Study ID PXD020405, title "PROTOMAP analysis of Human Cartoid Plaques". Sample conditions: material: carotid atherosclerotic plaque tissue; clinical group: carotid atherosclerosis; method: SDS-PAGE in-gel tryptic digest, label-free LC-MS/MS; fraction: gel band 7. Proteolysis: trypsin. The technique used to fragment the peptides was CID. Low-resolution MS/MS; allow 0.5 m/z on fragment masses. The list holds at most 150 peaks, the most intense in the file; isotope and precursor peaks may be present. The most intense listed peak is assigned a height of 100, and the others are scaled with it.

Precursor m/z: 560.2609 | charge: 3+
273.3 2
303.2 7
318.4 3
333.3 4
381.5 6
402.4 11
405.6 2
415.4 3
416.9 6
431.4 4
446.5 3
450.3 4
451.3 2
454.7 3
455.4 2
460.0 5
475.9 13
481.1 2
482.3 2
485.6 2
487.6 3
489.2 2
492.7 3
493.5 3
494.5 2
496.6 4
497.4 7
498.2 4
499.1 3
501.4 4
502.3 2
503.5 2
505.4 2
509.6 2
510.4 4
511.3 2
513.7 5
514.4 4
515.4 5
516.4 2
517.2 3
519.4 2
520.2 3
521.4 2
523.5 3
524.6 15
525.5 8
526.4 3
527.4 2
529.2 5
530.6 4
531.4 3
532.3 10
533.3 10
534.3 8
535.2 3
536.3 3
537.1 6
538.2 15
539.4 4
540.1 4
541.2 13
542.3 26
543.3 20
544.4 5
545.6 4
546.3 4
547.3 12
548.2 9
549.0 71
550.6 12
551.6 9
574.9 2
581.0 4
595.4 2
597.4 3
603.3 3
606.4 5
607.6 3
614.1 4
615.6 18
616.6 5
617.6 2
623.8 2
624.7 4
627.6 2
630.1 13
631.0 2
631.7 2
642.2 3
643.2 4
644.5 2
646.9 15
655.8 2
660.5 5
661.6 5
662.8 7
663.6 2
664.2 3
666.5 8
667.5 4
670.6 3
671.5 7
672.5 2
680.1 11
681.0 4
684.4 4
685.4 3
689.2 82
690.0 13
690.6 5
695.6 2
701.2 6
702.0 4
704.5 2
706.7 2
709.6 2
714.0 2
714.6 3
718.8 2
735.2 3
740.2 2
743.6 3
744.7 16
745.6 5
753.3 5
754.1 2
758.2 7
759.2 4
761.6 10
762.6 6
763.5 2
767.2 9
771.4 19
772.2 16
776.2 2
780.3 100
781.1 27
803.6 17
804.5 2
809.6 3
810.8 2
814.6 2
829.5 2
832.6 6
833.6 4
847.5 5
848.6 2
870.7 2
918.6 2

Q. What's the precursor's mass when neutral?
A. Result 1677.761 Da; calc: (m/z − 1.00728) × 3.

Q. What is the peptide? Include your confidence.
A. C[+71.0371]QFFSYATQTFHK - good

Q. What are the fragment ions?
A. y11++ 689.2, y9++ 542.3, y10++ or b10-H2O++ 615.6, y6 761.6, y4 532.3, b12++ 767.2, y6 iso1 762.6